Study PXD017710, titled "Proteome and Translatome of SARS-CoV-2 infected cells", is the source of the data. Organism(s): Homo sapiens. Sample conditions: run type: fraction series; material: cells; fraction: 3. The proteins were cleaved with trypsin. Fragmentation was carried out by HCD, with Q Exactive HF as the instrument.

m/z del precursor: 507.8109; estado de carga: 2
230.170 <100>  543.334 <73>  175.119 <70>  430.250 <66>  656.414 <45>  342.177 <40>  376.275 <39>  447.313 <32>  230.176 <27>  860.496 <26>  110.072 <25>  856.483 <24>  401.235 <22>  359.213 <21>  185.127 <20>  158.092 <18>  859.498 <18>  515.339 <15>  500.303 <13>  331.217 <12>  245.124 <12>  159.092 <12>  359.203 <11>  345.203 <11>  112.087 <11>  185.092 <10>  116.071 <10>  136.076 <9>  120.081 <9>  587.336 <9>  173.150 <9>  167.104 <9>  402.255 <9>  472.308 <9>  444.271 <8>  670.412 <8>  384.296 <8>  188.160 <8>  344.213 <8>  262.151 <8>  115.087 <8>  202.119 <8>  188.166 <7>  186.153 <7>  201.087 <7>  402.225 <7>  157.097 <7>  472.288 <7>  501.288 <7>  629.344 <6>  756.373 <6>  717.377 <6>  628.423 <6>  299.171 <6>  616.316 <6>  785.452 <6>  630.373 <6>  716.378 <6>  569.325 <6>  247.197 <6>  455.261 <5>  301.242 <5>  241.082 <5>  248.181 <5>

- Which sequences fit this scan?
  [TMT6plex]-EAILPSR - 0.98

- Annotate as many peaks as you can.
  cleaved tag = 230.170; b3+ = 543.334; y1+ = 175.119; b2+ = 430.250; b4+ = 656.414; y3-NH3+ = 342.177; b1+ = 359.213; y1-NH3+ = 158.092; a3+ = 515.339; a1+ = 331.217; y2-NH3+ = 245.124; y3+ = 359.203; immonium R-NH3 = 112.087; a2+ = 402.255; y2+ = 262.151; y4+ = 472.288; a4+ = 628.423; y4-NH3+ = 455.261